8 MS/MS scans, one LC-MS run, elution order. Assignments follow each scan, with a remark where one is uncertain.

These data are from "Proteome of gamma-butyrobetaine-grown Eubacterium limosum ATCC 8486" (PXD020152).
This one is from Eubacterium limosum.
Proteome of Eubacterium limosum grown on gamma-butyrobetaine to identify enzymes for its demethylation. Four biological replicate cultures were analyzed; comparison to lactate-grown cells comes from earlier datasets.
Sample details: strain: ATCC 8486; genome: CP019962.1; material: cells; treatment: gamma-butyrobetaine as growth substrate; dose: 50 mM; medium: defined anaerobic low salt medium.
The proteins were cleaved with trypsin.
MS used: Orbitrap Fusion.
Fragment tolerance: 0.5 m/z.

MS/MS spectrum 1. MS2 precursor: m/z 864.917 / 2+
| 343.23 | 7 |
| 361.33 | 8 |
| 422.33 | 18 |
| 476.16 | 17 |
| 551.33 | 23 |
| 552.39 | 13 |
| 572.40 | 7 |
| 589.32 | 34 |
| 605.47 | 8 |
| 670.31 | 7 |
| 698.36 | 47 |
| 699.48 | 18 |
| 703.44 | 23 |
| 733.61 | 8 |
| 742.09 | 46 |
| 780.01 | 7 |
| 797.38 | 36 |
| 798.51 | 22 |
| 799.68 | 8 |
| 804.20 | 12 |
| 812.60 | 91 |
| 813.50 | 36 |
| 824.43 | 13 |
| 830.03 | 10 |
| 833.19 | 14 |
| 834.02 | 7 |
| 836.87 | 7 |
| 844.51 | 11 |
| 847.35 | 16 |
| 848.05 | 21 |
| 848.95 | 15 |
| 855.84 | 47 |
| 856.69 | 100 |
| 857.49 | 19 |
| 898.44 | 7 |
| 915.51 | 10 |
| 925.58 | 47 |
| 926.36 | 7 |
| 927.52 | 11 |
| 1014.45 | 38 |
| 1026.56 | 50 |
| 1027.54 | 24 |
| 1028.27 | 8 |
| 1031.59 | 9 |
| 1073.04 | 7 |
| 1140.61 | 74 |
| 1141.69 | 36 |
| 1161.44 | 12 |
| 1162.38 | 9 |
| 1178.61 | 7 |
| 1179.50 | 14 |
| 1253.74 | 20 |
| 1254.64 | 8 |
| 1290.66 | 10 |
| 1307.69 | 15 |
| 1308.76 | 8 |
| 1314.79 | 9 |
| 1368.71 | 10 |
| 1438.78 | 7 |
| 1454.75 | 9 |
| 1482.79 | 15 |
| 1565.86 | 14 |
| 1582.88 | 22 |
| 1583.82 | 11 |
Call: FVNDLNTQVM[Oxidation]EFQK - almost certain, 99%
Chemical formula: C76H117N19O25S | Bonds covered: 12 of 13 | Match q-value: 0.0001 | Order taken from the database: F1-V2
Assigned peaks: 422.33: y3+, 551.33: y4+, 698.36: y5+, 797.38: y6+, 925.58: y7+, 1026.56: y8+, 1140.61: y9+, 1253.74: y10+, 1368.71: y11+, 1482.79: y12+, 742.09: y12++, 361.33: b3+, 476.16: b4+, 589.32: b5+, 703.44: b6+, 1031.59: b9+, 1178.61: b10+, 1307.69: b11+, 1454.75: b12+, 1582.88: b13+, 343.23: b3-H2O+, 572.40: b5-NH3+, 915.51: b8-NH3+, 1290.66: b11-NH3+, 855.84: prec-H2O++, 699.48: y5+ 13C, 798.51: y6+ 13C, 1027.54: y8+ 13C, 1141.69: y9+ 13C, 1254.64: y10+ 13C, 1308.76: b11+ 13C, 1583.82: b13+ 13C

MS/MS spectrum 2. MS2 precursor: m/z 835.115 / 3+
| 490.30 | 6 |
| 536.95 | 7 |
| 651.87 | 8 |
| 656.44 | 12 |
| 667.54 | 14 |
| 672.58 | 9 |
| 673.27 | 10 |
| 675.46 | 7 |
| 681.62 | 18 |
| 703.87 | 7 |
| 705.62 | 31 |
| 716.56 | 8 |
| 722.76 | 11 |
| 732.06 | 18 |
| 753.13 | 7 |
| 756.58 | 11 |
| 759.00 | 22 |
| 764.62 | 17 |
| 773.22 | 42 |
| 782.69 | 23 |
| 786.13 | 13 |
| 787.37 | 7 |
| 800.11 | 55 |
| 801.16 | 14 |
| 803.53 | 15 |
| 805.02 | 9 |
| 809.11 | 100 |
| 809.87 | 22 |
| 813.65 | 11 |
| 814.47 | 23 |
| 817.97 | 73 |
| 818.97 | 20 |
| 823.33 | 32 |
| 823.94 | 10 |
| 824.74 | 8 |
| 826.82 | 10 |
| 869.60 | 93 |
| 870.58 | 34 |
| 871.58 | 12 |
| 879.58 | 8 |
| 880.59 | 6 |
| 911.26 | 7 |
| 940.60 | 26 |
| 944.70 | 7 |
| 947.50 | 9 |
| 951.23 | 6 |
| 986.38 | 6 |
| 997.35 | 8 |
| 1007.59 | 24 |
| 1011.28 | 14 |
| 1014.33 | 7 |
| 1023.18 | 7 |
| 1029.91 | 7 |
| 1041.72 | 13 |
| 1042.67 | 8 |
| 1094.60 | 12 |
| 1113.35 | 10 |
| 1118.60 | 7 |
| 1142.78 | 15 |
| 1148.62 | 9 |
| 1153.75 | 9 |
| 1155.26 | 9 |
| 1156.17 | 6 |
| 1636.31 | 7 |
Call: NLIHC[Carbamidomethyl]AGIQSPGLTTAPAVAVDVAK - highly likely, 90%
Chemical formula: C109H183N31O34S | Bonds covered: 7 of 24 | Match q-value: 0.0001 | Order taken from the database: N1-I8, P11-L13, P17-K25
Assigned peaks: 869.60: y9+, 940.60: y10+, 1041.72: y11+, 1142.78: y12+, 705.62: y15++, 879.58: b8+, 1007.59: b9+, 1094.60: b10+, 681.62: b13++, 732.06: b14++, 782.69: b15++, 817.97: b16++, 672.58: b13-H2O++, 809.11: b16-H2O++, 870.58: y9+ 13C, 1042.67: y11+ 13C

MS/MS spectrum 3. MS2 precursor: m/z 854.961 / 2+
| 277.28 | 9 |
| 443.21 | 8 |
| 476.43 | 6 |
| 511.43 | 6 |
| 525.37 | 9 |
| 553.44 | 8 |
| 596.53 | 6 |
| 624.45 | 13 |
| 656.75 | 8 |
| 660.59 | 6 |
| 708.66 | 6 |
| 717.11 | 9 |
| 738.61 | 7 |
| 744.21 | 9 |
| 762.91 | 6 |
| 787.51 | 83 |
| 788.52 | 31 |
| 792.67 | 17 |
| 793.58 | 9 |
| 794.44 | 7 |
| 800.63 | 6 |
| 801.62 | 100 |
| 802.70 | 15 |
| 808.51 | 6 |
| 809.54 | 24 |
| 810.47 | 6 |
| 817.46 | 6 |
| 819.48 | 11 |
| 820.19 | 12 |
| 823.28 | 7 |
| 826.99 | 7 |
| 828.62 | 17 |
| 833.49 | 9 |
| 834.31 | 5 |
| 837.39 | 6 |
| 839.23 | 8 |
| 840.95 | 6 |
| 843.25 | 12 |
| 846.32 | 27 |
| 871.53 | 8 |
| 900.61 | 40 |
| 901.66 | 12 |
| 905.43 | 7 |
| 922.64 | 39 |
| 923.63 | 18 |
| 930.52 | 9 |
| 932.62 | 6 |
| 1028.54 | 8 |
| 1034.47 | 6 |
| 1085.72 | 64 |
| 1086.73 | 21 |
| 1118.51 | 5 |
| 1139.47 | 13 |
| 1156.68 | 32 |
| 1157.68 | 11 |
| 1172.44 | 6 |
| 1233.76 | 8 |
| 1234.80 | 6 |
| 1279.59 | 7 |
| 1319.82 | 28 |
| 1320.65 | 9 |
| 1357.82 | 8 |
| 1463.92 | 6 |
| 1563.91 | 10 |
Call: LYLYAGQLPVDETVK - almost certain, 99%
Chemical formula: C80H125N17O24 | Bonds covered: 9 of 14 | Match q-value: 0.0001 | Order taken from the database: L1-Y2, P9-D11, E12-T13, V14-K15
Assigned peaks: 476.43: y4+, 787.51: y7+, 900.61: y8+, 1028.54: y9+, 1085.72: y10+, 1156.68: y11+, 1319.82: y12+, 660.59: y12++, 717.11: y13++, 277.28: b2+, 553.44: b4+, 624.45: b5+, 809.54: b7+, 922.64: b8+, 1233.76: b11+, 1463.92: b13+, 905.43: b8-NH3+, 525.37: a4+, 596.53: a5+, 846.32: prec-H2O++, 788.52: y7+ 13C, 810.47: b7+ 13C, 901.66: y8+ 13C, 923.63: b8+ 13C, 1086.73: y10+ 13C, 1157.68: y11+ 13C, 1234.80: b11+ 13C, 1320.65: y12+ 13C

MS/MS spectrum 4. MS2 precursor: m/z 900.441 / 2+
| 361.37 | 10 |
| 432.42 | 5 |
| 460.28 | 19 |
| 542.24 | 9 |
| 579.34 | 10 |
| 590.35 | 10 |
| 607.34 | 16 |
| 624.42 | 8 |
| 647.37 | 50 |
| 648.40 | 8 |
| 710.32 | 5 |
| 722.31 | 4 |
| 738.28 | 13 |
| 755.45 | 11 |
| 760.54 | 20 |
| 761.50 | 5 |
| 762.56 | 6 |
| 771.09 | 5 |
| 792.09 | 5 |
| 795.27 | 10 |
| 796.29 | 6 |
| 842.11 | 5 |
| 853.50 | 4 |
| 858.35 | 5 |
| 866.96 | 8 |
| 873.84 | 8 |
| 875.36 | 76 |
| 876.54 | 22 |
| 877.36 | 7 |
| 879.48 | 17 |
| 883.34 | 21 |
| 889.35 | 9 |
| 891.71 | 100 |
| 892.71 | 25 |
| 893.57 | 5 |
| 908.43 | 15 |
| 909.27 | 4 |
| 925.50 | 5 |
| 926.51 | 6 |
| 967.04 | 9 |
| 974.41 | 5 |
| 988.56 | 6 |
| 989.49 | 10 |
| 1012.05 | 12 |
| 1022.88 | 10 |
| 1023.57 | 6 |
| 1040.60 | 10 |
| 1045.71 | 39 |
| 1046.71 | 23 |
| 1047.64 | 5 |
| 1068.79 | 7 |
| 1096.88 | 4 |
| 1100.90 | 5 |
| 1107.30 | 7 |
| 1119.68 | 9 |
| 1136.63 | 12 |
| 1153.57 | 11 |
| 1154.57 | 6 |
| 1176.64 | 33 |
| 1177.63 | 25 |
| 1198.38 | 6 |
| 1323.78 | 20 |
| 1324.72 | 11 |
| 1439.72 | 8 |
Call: QANYFMGIDLGTQSVR - almost certain, 99%
Chemical formula: C78H122N22O25S | Bonds covered: 9 of 15 | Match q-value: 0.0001 | Order taken from the database: Q1-Y4, T12-Q13, S14-R16
Assigned peaks: 361.37: y3+, 590.35: y5+, 647.37: y6+, 760.54: y7+, 875.36: y8+, 988.56: y9+, 1045.71: y10+, 1176.64: y11+, 1323.78: y12+, 624.42: b5+, 755.45: b6+, 925.50: b8+, 1040.60: b9+, 1153.57: b10+, 1439.72: b13+, 460.28: b4-NH3+, 607.34: b5-NH3+, 738.28: b6-NH3+, 795.27: b7-NH3+, 908.43: b8-NH3+, 1023.57: b9-NH3+, 1136.63: b10-NH3+, 891.71: prec-H2O++, 648.40: y6+ 13C, 761.50: y7+ 13C, 796.29: b7-NH3+ 13C, 876.54: y8+ 13C, 909.27: b8-NH3+ 13C, 1046.71: y10+ 13C, 1154.57: b10+ 13C, 1177.63: y11+ 13C, 1324.72: y12+ 13C

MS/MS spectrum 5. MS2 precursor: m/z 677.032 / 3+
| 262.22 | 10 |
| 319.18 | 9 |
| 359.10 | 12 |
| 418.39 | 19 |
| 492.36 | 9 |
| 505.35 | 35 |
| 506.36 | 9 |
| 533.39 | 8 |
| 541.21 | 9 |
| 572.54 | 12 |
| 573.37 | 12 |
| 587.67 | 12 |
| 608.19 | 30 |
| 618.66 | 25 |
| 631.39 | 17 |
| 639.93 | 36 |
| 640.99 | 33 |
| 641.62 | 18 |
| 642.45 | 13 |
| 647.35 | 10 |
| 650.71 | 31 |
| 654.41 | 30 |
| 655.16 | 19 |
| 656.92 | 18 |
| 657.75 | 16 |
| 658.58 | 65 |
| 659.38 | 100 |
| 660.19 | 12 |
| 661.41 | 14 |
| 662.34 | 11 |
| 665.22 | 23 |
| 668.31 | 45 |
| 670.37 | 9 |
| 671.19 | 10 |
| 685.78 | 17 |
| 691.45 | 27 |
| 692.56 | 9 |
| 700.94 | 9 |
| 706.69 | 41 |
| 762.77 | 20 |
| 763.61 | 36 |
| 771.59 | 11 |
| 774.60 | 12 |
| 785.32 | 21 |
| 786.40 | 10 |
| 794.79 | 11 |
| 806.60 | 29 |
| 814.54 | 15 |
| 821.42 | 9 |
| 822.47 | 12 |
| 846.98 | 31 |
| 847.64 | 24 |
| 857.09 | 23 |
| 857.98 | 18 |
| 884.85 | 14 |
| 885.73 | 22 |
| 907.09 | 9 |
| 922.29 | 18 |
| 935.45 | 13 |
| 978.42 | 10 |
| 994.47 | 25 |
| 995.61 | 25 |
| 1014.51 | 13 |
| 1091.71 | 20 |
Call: LTEEVLEAEQLGVLSVGSR - highly likely, 90%
Chemical formula: C87H149N23O32 | Bonds covered: 9 of 18 | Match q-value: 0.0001 | Source protein: Formate C-acetyltransferase/glycerol dehydratase family glycyl radical enzyme (B2M23_04510, A0AAC9QSK9) | Organism: Eubacterium limosum | Order taken from the database: L1-V5, L6-E7, E9-L11, G12-V13, S18-R19
Assigned peaks: 262.22: y2+, 319.18: y3+, 418.39: y4+, 505.35: y5+, 618.66: y6+, 774.60: y8+, 572.54: b5+, 814.54: b7+, 885.73: b8+, 706.69: b13++, 806.60: b15++, 884.85: b17++, 506.36: y5+ 13C

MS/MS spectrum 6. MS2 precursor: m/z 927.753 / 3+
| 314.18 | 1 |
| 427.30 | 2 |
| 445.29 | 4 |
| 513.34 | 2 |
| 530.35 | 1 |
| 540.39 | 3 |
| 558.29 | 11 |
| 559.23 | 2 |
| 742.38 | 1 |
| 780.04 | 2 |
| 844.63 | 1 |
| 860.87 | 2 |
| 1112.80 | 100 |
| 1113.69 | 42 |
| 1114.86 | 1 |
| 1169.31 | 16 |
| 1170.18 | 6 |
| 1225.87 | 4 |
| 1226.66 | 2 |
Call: DSELLPYFEGC[Carbamidomethyl]ASC[Carbamidomethyl]DFKPEFIEK - about even, 60%
Assigned peaks: 1112.80: y18++, 1169.31: y19++, 1225.87: y20++, 445.29: b4+, 558.29: b5+, 540.39: b5-H2O+, 559.23: b5+ 13C

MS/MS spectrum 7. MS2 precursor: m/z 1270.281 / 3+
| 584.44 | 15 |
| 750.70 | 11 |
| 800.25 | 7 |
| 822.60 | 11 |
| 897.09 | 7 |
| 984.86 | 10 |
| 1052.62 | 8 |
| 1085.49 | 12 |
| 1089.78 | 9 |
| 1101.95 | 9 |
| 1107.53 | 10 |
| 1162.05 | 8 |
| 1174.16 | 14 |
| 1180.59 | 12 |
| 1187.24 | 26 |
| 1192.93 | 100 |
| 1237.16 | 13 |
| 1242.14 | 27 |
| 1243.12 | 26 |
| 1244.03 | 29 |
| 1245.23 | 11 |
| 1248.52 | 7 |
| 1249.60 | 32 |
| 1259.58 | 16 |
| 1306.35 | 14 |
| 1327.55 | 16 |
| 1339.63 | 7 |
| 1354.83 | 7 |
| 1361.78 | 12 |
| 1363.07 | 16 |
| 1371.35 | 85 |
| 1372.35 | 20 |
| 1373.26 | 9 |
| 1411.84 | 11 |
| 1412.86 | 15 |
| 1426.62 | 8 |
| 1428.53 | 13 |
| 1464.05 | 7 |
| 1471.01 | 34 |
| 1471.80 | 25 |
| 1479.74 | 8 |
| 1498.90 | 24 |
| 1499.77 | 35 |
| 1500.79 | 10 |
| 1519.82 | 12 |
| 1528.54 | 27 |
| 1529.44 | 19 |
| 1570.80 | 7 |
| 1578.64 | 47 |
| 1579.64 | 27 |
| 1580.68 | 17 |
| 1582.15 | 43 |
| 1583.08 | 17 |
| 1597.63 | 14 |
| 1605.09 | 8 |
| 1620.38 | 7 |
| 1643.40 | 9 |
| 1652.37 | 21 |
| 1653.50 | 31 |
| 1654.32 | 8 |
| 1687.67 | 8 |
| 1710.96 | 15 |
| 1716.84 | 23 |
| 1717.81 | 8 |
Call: SFGSGAM[Oxidation]TNSIEEVDVMDVILVSGSNTTETHPVIGAK - highly likely, 90%
Chemical formula: C161H262N42O60S2 | Bonds covered: 15 of 36 | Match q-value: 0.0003 | Order taken from the database: S1-G5, A6-M7, T8-N9, S10-E12, D15-V16, M17-I20, S25-T27, T28-E29, T30-H31, P32-K37
Assigned peaks: 584.44: y6+, 822.60: y8+, 1052.62: y10+, 1354.83: y13+, 1411.84: y14+, 1498.90: y15+, 1597.63: y16+, 1710.96: y17+, 1085.49: y21++, 1242.14: y24++, 1306.35: y25++, 1471.01: y28++, 1578.64: y30++, 1687.67: y32++, 1327.55: b13+, 1426.62: b14+, 1249.60: y12-H2O+, 1180.59: b12-H2O+

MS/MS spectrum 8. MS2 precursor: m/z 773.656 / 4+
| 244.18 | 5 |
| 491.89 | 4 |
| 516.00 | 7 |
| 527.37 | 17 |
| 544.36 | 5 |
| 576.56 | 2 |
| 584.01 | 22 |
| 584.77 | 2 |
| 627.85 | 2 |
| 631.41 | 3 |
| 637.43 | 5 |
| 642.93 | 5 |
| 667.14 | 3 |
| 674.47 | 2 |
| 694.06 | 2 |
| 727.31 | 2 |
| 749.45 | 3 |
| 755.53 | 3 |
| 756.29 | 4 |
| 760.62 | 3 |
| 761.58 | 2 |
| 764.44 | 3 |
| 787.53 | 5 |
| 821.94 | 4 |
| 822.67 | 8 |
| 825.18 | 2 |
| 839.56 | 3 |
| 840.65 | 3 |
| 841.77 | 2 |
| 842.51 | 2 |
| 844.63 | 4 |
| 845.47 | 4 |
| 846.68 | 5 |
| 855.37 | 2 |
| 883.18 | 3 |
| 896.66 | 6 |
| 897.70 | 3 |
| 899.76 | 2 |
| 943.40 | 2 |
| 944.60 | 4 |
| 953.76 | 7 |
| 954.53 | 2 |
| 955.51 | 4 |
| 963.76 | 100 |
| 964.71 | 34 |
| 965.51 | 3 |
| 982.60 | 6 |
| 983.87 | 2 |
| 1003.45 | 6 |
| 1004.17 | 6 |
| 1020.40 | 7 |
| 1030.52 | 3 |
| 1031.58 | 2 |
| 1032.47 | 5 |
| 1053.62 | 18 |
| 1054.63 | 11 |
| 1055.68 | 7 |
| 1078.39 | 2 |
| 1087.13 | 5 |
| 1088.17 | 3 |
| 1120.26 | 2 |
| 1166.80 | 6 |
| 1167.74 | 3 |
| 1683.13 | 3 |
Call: VAVLQGDVAEALPDWEVIVGPTEAM[Oxidation]QIPK - highly likely, 90%
Chemical formula: C139H223N33O44S | Bonds covered: 8 of 28 | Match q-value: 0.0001 | Order taken from the database: V1-A9, P13-I18, P21-I27, P28-K29
Assigned peaks: 244.18: y2+, 1030.52: y9+, 516.00: y9++, 544.36: y10++, 963.76: y17++, 1120.26: y20++, 982.60: b10+, 1053.62: b11+, 527.37: b11++, 1166.80: b12+, 584.01: b12++, 953.76: b18++, 755.53: y14-H2O++, 944.60: b18-H2O++, 1031.58: y9+ 13C, 1054.63: b11+ 13C, 1167.74: b12+ 13C